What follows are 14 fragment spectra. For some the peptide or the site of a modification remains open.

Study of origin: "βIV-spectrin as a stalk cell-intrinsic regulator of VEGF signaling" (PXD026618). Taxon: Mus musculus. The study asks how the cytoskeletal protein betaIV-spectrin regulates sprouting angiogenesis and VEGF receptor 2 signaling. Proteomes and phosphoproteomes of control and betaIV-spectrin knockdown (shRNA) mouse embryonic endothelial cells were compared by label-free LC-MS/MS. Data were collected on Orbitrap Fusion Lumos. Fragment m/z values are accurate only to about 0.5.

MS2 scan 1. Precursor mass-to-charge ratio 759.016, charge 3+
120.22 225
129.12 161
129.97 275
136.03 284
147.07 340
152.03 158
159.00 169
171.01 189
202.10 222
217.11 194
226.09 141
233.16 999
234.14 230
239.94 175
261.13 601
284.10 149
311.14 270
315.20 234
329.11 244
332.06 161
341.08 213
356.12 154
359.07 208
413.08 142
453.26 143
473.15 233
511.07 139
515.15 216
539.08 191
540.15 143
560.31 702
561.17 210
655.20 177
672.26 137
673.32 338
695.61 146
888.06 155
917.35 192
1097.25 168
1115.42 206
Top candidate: no peptide assigned

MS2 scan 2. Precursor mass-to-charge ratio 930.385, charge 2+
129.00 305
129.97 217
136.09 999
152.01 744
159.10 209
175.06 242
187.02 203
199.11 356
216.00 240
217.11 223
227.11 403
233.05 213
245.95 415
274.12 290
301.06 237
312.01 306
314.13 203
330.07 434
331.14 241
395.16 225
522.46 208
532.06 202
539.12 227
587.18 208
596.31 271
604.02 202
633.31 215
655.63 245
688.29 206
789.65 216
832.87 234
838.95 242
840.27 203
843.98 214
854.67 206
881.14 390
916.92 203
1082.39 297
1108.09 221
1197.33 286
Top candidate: LISWYDNEY(ph)GYSNR (highly likely, 90%)
Formula: C81H111N20O29P
Peaks accounted for: 136.09 imm. Y, 227.11 b2, 199.11 a2, 1082.39 y8, 1197.33 y9, 596.31 y5, 175.06 y1, 539.12 y4, 159.10 imm. W, 314.13 b3

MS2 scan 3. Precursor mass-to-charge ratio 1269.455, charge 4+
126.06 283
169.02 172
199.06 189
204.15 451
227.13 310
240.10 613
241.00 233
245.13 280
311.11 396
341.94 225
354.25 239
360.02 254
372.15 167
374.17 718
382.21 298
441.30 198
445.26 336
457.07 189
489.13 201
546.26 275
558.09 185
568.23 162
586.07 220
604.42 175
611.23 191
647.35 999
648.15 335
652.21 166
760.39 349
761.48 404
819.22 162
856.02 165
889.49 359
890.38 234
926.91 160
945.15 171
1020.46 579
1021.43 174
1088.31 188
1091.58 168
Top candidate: no confident match

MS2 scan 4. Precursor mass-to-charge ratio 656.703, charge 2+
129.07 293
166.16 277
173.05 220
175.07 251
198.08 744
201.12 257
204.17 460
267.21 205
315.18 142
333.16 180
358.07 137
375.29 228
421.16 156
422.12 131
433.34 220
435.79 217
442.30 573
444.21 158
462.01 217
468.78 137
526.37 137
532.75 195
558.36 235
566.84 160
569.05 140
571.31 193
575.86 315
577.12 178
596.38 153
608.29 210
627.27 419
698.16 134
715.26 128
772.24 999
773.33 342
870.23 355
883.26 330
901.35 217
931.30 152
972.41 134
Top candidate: GSAEGS(ph)S(ph)DEEGK (highly likely, 95%)
Formula: C43H71N13O30P2
Peaks accounted for: 198.08 b3-18, 204.17 y2, 870.23 y8-98, 575.86 y10-18(2+), 129.07 y1-18, 462.01 y4, 435.79 y8-98(2+), 333.16 y3, 577.12 y5, 444.21 y4-18, 315.18 y3-18, 569.05 b6

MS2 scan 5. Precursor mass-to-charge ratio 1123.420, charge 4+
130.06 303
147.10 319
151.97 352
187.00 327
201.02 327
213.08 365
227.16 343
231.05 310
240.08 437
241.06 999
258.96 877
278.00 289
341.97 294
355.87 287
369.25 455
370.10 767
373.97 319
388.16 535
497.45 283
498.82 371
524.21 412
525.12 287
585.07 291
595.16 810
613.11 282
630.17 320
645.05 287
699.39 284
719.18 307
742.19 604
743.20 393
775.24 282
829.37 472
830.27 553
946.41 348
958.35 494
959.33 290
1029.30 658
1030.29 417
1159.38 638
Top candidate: no reliable match

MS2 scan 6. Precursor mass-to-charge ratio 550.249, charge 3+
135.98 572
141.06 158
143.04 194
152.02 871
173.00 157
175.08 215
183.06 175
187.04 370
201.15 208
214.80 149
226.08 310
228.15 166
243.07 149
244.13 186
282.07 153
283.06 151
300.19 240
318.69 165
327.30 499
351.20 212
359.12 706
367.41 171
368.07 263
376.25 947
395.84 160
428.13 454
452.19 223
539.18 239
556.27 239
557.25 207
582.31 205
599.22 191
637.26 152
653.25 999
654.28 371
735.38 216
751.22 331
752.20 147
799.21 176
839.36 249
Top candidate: ADLNQGIGEPQS(ph)PSR (highly likely, 95%)
Formula: C64H106N21O28P
Peaks accounted for: 653.25 y6-98, 376.25 y6(2+) or b8-18(2+), 359.12 y3, 327.30 y6-98(2+), 428.13 y4-98, 187.04 b2, 751.22 y6, 839.36 y8-98, 300.19 b3, 556.27 y5-98, 175.08 y1, 582.31 b6-17, 599.22 b6, 244.13 y2-18, 282.07 b3-18, 214.80 y4-98(2+), 752.20 y6 M+1

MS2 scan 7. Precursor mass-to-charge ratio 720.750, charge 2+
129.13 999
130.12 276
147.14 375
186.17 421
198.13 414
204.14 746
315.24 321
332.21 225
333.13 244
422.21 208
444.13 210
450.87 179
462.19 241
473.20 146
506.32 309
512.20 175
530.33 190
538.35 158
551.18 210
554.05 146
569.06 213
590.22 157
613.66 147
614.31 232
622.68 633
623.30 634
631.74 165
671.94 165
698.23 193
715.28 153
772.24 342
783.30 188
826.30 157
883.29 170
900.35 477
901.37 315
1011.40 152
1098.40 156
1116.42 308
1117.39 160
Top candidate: KGSAEGS(ph)S(ph)DEEGK (highly likely, 95%)
Formula: C49H83N15O31P2
Peaks accounted for: 129.13 y1-18, 204.14 y2, 186.17 b2, 147.14 y1, 333.13 y3, 462.19 y4, 444.13 y4-18, 530.33 b6, 512.20 b6-18, 671.94 precursor-98(2+), 473.20 b5

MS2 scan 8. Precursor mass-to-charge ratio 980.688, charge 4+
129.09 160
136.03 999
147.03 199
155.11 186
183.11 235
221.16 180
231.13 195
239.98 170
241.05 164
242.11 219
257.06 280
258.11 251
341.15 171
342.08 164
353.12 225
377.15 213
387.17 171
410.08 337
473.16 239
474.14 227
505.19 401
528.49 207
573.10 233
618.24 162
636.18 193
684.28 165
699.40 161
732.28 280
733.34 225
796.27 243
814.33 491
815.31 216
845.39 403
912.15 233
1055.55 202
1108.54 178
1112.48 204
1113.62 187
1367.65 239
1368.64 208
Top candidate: not identified

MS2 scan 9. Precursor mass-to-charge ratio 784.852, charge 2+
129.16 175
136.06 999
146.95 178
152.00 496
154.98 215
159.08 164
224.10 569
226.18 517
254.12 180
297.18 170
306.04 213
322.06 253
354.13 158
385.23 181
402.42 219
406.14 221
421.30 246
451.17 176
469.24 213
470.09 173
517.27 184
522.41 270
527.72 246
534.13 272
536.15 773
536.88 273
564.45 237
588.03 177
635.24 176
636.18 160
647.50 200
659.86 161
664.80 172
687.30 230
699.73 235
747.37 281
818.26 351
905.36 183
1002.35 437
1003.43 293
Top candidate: TGSPGS(ph)PSAGGVQSTAK (about even, 50%); else TGS(ph)PGSPSAGGVQSTAK (about even, 45%)
Peaks accounted for, assuming the first: 536.15 y12-98(2+), 1002.35 y11, 818.26 y9, 1003.43 y11 M+1, 747.37 y8, 534.13 y5, 406.14 y4, 905.36 y10, 146.95 y1, 159.08 b2

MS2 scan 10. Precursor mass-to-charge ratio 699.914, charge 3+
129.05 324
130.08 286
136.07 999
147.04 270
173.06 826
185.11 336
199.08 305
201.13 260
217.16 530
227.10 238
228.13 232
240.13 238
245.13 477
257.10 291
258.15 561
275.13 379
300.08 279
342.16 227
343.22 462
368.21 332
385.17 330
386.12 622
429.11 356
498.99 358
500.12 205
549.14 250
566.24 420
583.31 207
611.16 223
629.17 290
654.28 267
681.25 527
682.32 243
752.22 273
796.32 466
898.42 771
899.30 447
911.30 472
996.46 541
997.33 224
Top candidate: SLDS(ph)DESEDEDDDYQQK (about even, 55%); else SLDSDES(ph)EDEDDDYQQK (less likely, 35%); else S(ph)LDSDESEDEDDDYQQK (less likely, 5%)
Peaks accounted for, assuming the first: 136.07 imm. Y, 173.06 a2, 681.25 y5, 911.30 y7, 796.32 y6, 566.24 y4, 275.13 y2, 385.17 b4-98 or y3-18, 129.05 y1-18, 257.10 y2-18, 629.17 b6-98, 147.04 y1, 201.13 b2, 549.14 y4-17, 682.32 y5 M+1

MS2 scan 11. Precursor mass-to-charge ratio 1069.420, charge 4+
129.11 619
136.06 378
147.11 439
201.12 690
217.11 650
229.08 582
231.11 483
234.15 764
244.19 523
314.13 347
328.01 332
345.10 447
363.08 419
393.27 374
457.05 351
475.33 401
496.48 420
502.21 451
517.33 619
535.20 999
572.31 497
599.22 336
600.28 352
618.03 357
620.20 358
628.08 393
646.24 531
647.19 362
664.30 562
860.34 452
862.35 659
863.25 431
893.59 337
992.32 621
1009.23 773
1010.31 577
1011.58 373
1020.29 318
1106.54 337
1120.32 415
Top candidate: unidentified

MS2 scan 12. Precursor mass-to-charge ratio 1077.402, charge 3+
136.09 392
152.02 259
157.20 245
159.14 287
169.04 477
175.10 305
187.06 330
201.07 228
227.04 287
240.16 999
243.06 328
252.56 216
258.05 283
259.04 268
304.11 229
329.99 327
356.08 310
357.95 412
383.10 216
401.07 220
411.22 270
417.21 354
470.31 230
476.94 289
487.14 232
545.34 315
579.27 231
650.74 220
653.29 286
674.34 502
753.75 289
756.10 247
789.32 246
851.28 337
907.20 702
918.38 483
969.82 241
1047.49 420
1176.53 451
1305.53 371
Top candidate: no reliable match

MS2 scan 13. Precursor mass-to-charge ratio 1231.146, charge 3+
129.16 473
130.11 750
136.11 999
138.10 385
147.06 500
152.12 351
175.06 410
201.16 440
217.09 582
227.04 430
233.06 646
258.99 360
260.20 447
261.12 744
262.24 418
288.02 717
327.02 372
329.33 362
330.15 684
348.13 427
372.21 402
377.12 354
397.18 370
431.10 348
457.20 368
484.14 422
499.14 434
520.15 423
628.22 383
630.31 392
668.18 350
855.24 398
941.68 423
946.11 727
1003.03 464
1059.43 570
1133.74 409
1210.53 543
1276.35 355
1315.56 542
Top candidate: not identified

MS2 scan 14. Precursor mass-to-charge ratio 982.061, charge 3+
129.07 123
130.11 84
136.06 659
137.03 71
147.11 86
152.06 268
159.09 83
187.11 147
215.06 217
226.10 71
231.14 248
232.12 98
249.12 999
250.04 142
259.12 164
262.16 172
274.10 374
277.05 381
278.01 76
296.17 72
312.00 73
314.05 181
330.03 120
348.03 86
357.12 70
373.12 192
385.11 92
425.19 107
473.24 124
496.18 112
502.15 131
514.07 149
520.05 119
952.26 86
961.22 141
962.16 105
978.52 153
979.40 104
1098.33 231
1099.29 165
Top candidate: none found